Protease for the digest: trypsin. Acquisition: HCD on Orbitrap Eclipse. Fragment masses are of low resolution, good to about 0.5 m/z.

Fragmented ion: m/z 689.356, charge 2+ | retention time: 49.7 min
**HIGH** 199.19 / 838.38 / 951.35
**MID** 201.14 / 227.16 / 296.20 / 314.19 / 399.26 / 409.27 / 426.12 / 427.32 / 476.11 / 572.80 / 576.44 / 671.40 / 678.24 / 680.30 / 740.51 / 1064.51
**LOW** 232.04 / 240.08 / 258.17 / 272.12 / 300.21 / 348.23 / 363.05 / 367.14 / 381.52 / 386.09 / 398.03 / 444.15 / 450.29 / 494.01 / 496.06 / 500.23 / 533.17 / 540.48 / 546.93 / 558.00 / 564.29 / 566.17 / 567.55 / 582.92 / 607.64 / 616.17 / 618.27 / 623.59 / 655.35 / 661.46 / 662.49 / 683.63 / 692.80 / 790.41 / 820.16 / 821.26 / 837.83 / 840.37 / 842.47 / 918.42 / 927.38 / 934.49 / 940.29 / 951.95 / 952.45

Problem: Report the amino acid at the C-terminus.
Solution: Lysine (K)

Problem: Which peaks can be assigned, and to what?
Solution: [(363.05, "y3"), (450.29, "y4"), (564.29, "y5"), (678.24, "y6"), (838.38, "y7"), (951.35, "y8"), (476.11, "y8(2+)"), (1064.51, "y9"), (576.44, "y10(2+)"), (227.16, "b2"), (314.19, "b3"), (427.32, "b4"), (540.48, "b5"), (258.17, "y2-H2O"), (821.26, "y7-NH3"), (296.20, "b3-H2O"), (409.27, "b4-H2O"), (199.19, "a2"), (399.26, "a4"), (680.30, "precursor-H2O(2+)")]

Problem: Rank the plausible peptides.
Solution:
#1 ILSLIC(cam)NNSSEK 0.99

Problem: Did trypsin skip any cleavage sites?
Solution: No.